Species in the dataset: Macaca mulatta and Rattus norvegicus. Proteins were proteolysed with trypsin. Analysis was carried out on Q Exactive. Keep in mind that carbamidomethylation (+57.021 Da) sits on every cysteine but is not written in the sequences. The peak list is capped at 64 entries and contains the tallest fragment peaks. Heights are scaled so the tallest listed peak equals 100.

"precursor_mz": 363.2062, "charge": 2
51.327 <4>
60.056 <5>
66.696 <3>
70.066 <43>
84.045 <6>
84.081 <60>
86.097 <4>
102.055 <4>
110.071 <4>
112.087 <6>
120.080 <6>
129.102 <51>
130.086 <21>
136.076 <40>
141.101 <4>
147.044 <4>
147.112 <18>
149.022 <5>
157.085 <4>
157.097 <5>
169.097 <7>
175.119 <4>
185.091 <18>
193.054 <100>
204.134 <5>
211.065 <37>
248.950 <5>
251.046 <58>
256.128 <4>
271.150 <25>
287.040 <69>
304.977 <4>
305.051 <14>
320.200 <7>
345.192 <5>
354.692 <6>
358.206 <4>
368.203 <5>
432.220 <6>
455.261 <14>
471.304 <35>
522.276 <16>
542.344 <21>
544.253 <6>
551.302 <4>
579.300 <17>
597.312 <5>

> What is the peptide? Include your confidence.
RNPPGGK (98%)

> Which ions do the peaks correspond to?
| m/z | ion |
|---|---|
| 70.07 | Imm-P |
| 84.08 | Imm-K-NH3 |
| 112.09 | Imm-R-NH3 |
| 129.10 | y1-H2O |
| 130.09 | y1-NH3 |
| 147.11 | y1 |
| 204.13 | y2 |
| 271.15 | b2 |
| 354.69 | parent-NH3++ |
| 358.21 | y4 |
| 368.20 | b3 |
| 455.26 | y5 |
| 522.28 | b5 |
| 551.30 | a6 |
| 579.30 | b6 |